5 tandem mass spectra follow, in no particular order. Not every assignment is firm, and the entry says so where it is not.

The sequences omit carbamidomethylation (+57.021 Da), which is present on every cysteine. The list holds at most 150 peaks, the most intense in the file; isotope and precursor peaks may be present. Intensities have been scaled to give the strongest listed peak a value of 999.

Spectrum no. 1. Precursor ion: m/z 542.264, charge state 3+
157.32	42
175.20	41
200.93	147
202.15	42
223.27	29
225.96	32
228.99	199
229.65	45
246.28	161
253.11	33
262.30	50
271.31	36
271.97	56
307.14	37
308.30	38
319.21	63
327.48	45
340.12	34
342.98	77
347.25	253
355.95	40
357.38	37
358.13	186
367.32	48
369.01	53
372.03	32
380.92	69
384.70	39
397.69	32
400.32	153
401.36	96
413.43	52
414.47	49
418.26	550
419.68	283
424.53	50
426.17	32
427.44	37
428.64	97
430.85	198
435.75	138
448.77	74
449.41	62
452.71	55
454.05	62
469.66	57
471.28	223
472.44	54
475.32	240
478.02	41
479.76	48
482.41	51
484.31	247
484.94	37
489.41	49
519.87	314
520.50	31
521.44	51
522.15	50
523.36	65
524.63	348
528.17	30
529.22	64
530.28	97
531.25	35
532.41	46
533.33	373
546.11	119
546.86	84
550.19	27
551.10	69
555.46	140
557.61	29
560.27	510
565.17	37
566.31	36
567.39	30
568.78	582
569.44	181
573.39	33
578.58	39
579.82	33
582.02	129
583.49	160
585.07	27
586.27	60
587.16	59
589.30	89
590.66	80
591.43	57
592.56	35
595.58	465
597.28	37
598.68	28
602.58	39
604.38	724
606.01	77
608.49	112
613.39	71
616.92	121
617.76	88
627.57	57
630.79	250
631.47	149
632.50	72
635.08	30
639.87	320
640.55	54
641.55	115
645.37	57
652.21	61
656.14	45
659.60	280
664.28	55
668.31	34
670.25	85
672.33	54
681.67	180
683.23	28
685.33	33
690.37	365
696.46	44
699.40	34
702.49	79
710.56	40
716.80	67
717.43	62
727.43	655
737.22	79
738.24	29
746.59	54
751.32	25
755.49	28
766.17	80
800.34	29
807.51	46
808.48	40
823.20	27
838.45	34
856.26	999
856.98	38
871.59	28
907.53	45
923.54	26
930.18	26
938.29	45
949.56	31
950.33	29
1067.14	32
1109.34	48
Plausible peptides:
* RSSLSGS[Phospho]PAAAAAATAR | low
* RSSLS[Phospho]GSPAAAAAATAR | very low
* RS[Phospho]SLSGSPAAAAAATAR | very low
* RSS[Phospho]LSGSPAAAAAATAR | very low
Fragment ions under the best match: b(13) 2+ at 604.38, b(12) 2+ at 568.78, y(4) at 418.26, y(6) at 560.27, b(13)-H2O 2+ at 595.58, b(11) 2+ at 533.33, b(15) 2+ at 690.37, b(14) 2+ at 639.87, y(3) at 347.25, b(14)-H2O 2+ at 630.79, b(11)-H3PO4 2+ at 484.31, y(5)-H2O at 471.28, y(2) at 246.28, y(4)-H2O at 400.32, y(7) at 631.47, b(13)-H3PO4 2+ at 555.46, y(10) 2+ at 435.75, b(15)-H3PO4 2+ at 641.55, y(8) at 702.49, b(10)-H3PO4 2+ at 448.77, y(7) iso1 at 632.50, y(5)-H2O iso1 at 472.44, y(1) at 175.20

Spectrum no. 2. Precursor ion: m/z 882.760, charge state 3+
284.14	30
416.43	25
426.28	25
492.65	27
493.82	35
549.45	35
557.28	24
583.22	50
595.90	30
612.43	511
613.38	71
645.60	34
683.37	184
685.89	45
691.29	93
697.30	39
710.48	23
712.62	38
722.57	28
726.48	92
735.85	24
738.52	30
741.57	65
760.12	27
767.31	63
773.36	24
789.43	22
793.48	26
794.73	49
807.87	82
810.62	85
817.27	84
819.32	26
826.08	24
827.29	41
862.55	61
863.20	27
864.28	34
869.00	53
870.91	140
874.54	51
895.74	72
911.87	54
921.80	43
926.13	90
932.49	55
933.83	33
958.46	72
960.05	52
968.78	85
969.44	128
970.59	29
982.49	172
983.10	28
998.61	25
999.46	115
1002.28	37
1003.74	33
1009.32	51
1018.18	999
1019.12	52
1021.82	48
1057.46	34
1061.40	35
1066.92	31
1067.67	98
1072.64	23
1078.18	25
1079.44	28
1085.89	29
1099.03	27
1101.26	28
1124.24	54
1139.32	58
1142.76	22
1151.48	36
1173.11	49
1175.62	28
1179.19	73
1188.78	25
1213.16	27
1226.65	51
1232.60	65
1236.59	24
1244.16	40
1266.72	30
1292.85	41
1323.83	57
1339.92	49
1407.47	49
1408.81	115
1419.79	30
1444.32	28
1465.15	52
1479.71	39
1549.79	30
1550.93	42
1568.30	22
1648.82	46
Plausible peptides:
* [Gln->pyro-Glu]-QTS[Phospho]LPSPNRS[Phospho]PVAAVSDLAPVIQR | low
* [Gln->pyro-Glu]-QTSLPS[Phospho]PNRS[Phospho]PVAAVSDLAPVIQR | very low
* [Gln->pyro-Glu]-QTS[Phospho]LPS[Phospho]PNRSPVAAVSDLAPVIQR | very low
* [Gln->pyro-Glu]-QT[Phospho]SLPSPNRS[Phospho]PVAAVSDLAPVIQR | very low
Fragment ions under the best match: b(19) 2+ at 1018.18, y(5) at 612.43, y(6) at 683.37, b(18) 2+ at 982.49, y(16)-H2O 2+ at 870.91, b(19)-H3PO4 2+ at 969.44, b(13)-H3PO4 2+ at 691.29, b(14)-H3PO4 2+ at 726.48, b(17) 2+ at 926.13, y(5) iso1 at 613.38, b(12) at 1407.47, b(15) at 1648.82, b(14) at 1549.79, b(16)-H3PO4 2+ at 819.32, y(9) at 998.61, b(10)-H3PO4 2+ at 557.28, b(23) 2+ at 1236.59

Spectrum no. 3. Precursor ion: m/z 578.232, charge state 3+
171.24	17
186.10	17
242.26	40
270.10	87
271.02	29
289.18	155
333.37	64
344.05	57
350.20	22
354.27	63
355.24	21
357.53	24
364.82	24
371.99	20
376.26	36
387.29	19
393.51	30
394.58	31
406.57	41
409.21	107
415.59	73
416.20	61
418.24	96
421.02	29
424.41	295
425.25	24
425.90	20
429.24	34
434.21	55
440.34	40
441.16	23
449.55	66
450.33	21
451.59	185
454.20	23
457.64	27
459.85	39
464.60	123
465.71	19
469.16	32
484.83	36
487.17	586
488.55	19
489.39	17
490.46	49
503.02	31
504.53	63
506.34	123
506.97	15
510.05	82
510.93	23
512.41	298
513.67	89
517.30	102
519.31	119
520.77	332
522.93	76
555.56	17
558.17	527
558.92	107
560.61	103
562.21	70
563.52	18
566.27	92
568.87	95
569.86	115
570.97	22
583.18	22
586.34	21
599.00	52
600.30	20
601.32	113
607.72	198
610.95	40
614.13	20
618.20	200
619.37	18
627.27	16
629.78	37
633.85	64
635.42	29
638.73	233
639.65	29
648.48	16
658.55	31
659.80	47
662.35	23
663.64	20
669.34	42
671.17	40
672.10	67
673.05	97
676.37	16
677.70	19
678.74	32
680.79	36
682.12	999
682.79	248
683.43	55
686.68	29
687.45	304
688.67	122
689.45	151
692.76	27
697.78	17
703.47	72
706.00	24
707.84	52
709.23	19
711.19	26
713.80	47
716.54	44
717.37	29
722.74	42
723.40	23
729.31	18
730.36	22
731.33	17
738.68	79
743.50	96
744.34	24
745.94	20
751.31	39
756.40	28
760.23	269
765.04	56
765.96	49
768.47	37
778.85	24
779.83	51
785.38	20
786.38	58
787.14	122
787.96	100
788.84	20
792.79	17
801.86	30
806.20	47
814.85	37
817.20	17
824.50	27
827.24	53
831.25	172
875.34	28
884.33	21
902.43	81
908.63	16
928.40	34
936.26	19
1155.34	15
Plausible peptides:
* ANDAFVAAASS[Phospho]DDEGGR | moderate
* ANDAFVAAAS[Phospho]SDDEGGR | very low
Fragment ions under the best match: y(9) 2+ at 487.17, y(11) 2+ at 558.17, b(8) at 760.23, b(6) at 618.20, y(12) 2+ at 607.72, y(8) 2+ at 451.59, y(16) 2+ or b(9) at 831.25, y(3) at 289.18, b(7) at 689.45, b(5) at 519.31, y(4) at 418.24, y(10)-H2O 2+ at 513.67, y(8) at 902.43, y(9)-H3PO4 at 875.34, b(6) iso1 at 619.37

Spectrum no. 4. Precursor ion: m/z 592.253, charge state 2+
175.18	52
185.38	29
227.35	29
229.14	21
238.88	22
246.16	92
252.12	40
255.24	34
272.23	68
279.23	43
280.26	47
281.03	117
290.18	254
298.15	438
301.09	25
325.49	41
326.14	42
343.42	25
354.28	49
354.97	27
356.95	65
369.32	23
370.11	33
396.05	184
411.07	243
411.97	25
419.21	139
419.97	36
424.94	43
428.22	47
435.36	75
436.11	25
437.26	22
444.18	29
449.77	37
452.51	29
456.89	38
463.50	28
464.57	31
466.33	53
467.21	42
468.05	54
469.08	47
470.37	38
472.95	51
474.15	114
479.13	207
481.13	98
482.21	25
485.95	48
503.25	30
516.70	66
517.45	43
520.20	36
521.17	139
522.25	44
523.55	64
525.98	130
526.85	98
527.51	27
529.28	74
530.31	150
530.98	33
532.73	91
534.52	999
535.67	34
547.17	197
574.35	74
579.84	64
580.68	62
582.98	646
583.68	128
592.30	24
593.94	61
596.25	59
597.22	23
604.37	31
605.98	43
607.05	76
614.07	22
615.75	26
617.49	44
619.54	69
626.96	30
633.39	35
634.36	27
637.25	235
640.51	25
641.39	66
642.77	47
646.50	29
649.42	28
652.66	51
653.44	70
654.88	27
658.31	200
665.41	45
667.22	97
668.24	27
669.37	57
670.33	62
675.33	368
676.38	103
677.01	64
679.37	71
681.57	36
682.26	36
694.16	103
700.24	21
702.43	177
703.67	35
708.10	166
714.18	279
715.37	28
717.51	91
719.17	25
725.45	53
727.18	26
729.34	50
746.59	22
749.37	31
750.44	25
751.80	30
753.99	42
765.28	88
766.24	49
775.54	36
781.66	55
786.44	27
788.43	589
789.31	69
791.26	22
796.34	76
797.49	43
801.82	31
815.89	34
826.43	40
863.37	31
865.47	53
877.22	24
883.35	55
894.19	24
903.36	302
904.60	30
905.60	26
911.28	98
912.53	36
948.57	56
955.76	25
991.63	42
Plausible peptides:
* S[Phospho]LDLQGAEDR | very high
Fragment ions: precursor-H2O 2+ at 582.98, y(7) at 788.43, b(3)-H3PO4 at 298.15, y(6) at 675.33, y(8) at 903.36, y(2) at 290.18, b(4)-H3PO4 at 411.07, b(5) at 637.25, y(6)-NH3 at 658.31, y(5) at 547.17, b(3) at 396.05, y(3) at 419.21, b(2) at 281.03, y(6) iso1 at 676.38, b(6) at 694.16, b(9)-H3PO4 at 911.28, a(4) at 481.13, b(7)-H3PO4 at 667.22, b(7) at 765.28, b(8)-H3PO4 at 796.34, y(7) iso1 at 789.31, b(6)-H3PO4 at 596.25, y(1) at 175.18, b(7) iso1 at 766.24, b(8)-H3PO4 iso1 at 797.49, b(7)-H3PO4 iso1 at 668.24, b(4)-H3PO4 iso1 at 411.97, b(6)-H3PO4 iso1 at 597.22

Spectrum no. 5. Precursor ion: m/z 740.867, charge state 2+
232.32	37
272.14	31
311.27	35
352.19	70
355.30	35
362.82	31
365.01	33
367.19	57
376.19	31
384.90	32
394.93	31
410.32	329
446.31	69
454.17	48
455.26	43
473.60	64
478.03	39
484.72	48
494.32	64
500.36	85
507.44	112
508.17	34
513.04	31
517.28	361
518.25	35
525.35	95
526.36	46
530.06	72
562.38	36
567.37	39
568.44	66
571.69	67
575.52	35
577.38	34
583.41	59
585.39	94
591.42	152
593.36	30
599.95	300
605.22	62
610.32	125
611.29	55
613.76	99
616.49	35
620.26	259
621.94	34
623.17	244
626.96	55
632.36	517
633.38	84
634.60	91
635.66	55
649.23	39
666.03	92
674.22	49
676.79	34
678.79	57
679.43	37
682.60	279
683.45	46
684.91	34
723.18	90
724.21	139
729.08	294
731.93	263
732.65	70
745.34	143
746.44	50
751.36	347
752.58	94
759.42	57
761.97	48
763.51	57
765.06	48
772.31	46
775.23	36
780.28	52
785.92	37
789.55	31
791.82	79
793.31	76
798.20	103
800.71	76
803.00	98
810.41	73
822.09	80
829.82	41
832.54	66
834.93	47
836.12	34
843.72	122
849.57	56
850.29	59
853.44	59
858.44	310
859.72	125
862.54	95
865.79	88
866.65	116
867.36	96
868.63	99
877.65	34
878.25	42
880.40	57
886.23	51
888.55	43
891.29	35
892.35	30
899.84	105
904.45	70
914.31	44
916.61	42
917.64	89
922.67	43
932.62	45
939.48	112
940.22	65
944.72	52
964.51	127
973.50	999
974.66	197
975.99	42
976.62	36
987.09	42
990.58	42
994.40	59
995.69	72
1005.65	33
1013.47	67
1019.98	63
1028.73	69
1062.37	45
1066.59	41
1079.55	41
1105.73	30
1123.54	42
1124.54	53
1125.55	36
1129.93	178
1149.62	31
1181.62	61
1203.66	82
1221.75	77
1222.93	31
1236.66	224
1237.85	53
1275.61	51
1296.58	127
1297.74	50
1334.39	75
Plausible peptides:
* IAS[Phospho]GVDLLDQELK | very high
Fragment ions: y(8) at 973.50, y(5) at 632.36, y(4) at 517.28, b(8)-H3PO4 at 751.36, b(5)-H3PO4 at 410.32, y(7) at 858.44, y(11)-H3PO4 2+ at 599.95, precursor-H2O 2+ at 731.93, b(6) at 623.17, b(12)-H3PO4 at 1236.66, y(8) iso1 at 974.66, y(6) at 745.34, b(9) at 964.51, y(11) at 1296.58, b(6)-H3PO4 at 525.35, y(5) iso1 at 633.38, b(3) at 352.19, b(6)-H2O at 605.22, b(12)-H3PO4 iso1 at 1237.85, y(6) iso1 at 746.44, y(11) iso1 at 1297.74, b(11)-H3PO4 at 1123.54, y(4) iso1 at 518.25, b(4)-H3PO4 at 311.27, b(5) at 508.17

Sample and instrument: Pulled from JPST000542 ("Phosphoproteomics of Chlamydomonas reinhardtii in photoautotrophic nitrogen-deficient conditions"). Proteolysis was carried out with trypsin. The instrument in this experiment was LTQ Orbitrap. Expect fragment mass errors of up to 0.5 m/z.